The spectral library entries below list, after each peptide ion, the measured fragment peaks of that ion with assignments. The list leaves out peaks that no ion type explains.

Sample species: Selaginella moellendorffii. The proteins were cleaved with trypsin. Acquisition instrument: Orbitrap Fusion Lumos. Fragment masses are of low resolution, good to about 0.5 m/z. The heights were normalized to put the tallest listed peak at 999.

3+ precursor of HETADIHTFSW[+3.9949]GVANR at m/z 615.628
(267.21 78) b2
(402.89 153) b7++
(453.36 159) b8++
(516.46 107) y5
(536.36 109) b5-H2O
(554.36 854) b5
(555.34 181) b5 13C
(561.54 90) b10-H2O++
(570.42 106) b10++ or y15+++
(590.11 78) y10++
(637.67 930) y11-H2O++
(646.61 999) y11++
(656.57 56) b11-H2O++
(667.48 136) b6
(668.58 44) b6 13C
(685.04 53) b12-H2O++
(706.47 98) y6
(707.43 44) y6 13C
(743.69 83) b13++
(790.23 380) y14++
(793.49 222) y7
(794.59 86) y7 13C
(854.80 243) y15++
(940.67 233) y8
(941.62 82) y8 13C
(1041.71 294) y9
(1042.71 151) y9 13C
Reliability: highly likely